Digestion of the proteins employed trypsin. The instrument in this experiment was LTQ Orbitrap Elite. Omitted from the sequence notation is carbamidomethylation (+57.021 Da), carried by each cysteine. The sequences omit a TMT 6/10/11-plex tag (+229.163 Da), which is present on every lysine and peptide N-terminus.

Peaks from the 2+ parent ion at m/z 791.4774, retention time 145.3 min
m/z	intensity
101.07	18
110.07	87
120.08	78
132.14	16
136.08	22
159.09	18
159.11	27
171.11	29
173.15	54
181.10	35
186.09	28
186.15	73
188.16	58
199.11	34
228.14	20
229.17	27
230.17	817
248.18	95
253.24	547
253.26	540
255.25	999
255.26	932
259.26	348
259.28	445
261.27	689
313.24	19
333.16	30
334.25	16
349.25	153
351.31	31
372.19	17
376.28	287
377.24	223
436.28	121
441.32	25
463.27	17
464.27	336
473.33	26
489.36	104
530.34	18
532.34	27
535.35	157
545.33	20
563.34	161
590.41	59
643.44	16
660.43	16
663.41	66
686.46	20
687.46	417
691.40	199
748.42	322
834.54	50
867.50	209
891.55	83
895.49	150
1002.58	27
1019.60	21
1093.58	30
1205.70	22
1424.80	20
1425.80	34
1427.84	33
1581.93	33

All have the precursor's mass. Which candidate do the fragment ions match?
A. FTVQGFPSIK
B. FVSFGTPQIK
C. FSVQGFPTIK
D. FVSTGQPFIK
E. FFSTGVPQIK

Selected: C, FSVQGFPTIK. Per candidate, the matched b and y ions number 5 for A, 7 for B, 12 for C, 7 for D and 5 for E.

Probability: 99%
Fragment annotation:
* 230.17 = tag ion
* 687.46 = y_4
* 464.27 = b_2
* 748.42 = b_5
* 376.28 = y_1
* 377.24 = b_1
* 867.50 = a_6
* 691.40 = b_4
* 563.34 = b_3
* 535.35 = a_3
* 349.25 = a_1
* 895.49 = b_6
* 436.28 = a_2
* 489.36 = y_2
* 891.55 = y_6
* 120.08 = imm. F
* 663.41 = a_4
* 590.41 = y_3
* 834.54 = y_5
* 333.16 = int. QGF
* 1002.58 = y_7-NH3
* 545.33 = b_3-H2O
* 101.07 = imm. Q
* 372.19 = int. SVQG